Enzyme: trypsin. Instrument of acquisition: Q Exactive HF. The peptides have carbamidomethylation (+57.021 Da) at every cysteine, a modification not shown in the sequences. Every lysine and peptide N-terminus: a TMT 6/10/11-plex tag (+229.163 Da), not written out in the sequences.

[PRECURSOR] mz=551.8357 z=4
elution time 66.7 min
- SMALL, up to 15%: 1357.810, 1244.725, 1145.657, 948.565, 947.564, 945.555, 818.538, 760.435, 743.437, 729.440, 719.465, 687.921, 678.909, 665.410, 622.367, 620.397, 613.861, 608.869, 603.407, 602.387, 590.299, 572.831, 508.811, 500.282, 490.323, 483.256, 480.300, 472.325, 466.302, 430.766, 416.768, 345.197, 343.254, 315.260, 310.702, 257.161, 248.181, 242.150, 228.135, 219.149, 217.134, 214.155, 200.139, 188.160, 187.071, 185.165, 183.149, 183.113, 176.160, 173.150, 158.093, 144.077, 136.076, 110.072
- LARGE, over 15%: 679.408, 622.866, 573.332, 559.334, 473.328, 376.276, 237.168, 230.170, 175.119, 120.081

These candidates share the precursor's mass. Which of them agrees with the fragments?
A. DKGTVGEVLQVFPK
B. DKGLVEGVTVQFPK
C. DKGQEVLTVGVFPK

Option A. Matched b and y fragment ions: 17 for A, 9 for B and 8 for C.

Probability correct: 99%
Peak identities: 120.081 is imm(F); 187.071 is internal GE; 200.139 is internal QV-CO; 214.155 is internal LQ-CO; 228.135 is internal QV; 230.170 is whole tag; 237.168 is y2(2+); 242.150 is internal LQ; 310.702 is y3(2+); 345.197 is b1; 376.276 is y1; 430.766 is b4(2+); 473.328 is y2; 480.300 is b5(2+); 508.811 is b6(2+); 573.332 is b7(2+); 602.387 is y3-H2O; 613.861 is b8-H2O(2+); 620.397 is y3; 622.866 is b8(2+); 679.408 is b9(2+); 719.465 is y4; 743.437 is b10(2+); 1145.657 is b7; 1244.725 is b8; 1357.810 is b9